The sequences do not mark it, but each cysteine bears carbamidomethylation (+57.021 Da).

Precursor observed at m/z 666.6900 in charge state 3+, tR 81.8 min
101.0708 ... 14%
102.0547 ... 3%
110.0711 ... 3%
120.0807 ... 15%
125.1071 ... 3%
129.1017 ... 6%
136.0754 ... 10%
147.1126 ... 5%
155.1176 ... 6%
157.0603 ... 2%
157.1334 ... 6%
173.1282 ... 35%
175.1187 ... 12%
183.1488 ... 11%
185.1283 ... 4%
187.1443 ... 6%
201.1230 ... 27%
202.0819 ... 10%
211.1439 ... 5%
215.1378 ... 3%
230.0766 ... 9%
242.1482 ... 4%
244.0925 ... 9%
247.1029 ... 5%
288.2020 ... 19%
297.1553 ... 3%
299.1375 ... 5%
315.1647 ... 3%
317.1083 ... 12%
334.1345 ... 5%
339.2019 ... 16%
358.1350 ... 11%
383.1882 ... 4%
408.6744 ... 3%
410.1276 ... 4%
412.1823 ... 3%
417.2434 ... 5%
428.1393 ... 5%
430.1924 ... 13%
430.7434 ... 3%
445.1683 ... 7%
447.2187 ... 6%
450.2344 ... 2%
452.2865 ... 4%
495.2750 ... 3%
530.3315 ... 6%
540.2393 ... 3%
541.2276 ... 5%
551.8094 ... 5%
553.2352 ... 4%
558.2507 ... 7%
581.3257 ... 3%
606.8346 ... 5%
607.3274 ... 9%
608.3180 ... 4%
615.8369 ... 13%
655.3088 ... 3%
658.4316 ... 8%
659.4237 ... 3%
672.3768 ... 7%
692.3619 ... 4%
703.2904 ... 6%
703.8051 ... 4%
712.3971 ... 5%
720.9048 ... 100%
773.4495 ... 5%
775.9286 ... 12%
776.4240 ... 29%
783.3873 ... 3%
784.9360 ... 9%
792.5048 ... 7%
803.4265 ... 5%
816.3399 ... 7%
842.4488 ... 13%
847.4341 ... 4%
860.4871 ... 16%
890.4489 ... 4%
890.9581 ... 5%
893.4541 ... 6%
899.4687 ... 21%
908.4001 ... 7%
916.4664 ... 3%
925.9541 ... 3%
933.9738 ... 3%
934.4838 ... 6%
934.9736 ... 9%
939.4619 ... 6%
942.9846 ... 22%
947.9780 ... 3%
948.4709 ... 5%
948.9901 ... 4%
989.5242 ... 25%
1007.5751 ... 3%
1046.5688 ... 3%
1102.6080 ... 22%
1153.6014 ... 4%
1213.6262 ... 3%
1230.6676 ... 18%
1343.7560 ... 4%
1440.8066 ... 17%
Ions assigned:
* 175.1187 = y1 +R
* 288.2020 = y2 +I
* 417.2434 = y3 +E
* 530.3315 = y4 +L
* 773.4495 = y6 +DK
* 860.4871 = y7 +S
* 430.7434 = y7²⁺
* 989.5242 = y8 +E
* 1102.6080 = y9 +I
* 551.8094 = y9²⁺
* 1230.6676 = y10 +Q
* 615.8369 = y10²⁺
* 1343.7560 = y11 +I
* 672.3768 = y11²⁺
* 1440.8066 = y12 +P
* 720.9048 = y12²⁺
* 784.9360 = y13²⁺ +Q
* 842.4488 = y14²⁺ +D
* 899.4687 = y15²⁺ +N
* 942.9846 = y16²⁺ +S
* 201.1230 = b2 +LS
* 315.1647 = b3 +N
* 430.1924 = b4 +D
* 558.2507 = b5 +Q
* 655.3088 = b6 +P
* 606.8346 = y10-H2O²⁺
* 607.3274 = y10-NH3²⁺
* 712.3971 = y12-NH3²⁺
* 775.9286 = y13-H2O²⁺
* 776.4240 = y13-NH3²⁺
* 890.9581 = y15-NH3²⁺
* 933.9738 = y16-H2O²⁺
* 297.1553 = b3-H2O
* 412.1823 = b4-H2O
* 540.2393 = b5-H2O
* 541.2276 = b5-NH3
* 173.1282 = a2
* 183.1488 = internal-PI-CO
* 202.0819 = internal-SN
* 211.1439 = internal-PI
* 230.0766 = internal-ND
* 242.1482 = internal-IQ
* 244.0925 = internal-DQ
* 317.1083 = internal-SND
* 339.2019 = internal-QPI
* 358.1350 = internal-NDQ
* 445.1683 = internal-SNDQ
* 452.2865 = internal-PIQI
* 581.3257 = internal-PIQIE
* 101.0708 = Imm-Q
* 102.0547 = Imm-E
* 934.4838 = y16-H2O²⁺ 13C
Best candidate: LSNDQPIQIESDKLEIR, probability 99%
Monoisotopic mass: 1997.0429 Da
Source protein: Outer membrane OstA family protein (RL0420, Q1MM91)
Species: Rhizobium johnstonii
Residues the ladder does not order: D12-K13

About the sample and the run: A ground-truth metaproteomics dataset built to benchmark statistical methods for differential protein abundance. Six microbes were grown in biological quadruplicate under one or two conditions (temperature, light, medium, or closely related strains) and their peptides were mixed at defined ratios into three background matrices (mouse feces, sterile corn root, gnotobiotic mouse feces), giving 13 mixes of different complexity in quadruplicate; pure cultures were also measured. Cleavage enzyme: trypsin. Instrument: Orbitrap Exploris 480, HCD.